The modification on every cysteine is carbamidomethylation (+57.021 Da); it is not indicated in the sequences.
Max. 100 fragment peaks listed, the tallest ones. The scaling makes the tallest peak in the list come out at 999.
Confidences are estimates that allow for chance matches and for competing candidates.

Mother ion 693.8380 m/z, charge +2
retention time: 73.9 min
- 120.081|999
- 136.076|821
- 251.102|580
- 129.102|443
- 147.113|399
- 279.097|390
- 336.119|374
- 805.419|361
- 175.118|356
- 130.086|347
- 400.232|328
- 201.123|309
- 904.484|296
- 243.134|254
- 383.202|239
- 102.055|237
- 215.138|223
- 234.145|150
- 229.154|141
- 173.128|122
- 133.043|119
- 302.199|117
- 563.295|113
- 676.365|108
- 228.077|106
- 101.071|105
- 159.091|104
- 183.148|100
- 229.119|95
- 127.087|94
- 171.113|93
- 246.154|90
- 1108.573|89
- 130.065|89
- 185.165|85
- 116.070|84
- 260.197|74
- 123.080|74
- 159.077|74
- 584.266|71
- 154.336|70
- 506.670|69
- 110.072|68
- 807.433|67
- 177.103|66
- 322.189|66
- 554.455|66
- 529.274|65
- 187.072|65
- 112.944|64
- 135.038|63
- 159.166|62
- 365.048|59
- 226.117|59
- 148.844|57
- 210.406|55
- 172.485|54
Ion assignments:
- 175.118: y1 +R
- 400.232: y3 +PQ
- 563.295: y4 +Y
- 676.365: y5 +L
- 805.419: y6 +E
- 904.484: y7 +V
- 1108.573: y9 +GF
- 279.097: b2 +DY
- 336.119: b3 +G
- 383.202: y3-NH3
- 251.102: a2
- 201.123: internal-VE-CO
- 215.138: internal-EL-CO
- 226.117: internal-PQ
- 229.119: internal-VE
- 243.134: internal-EL
- 101.071: Imm-Q
- 102.055: Imm-E
- 120.081: Imm-F
- 136.076: Imm-Y
Likeliest peptide: DYGFVELYPQR
Conf.: confident
Modified residues: none | Monoisotopic mass: 1385.6616 Da | Explained intensity: 61% | Bonds covered: 8 of 10 | Source protein: SET domain-containing protein (PTTT1_LOCUS2480, A0A8J9RY90) | Organism: Phaeodactylum tricornutum | Order not fixed by the main ion series: D1-Y2, P9-Q10

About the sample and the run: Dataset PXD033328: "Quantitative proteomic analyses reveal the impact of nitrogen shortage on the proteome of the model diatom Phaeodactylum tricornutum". The sample under study is from Phaeodactylum tricornutum. Sample details: strain: Pt1 CCMP2561; material: cells; time: 7 days. The digesting enzyme was trypsin. Recorded with HCD fragmentation (instrument: Q Exactive HF).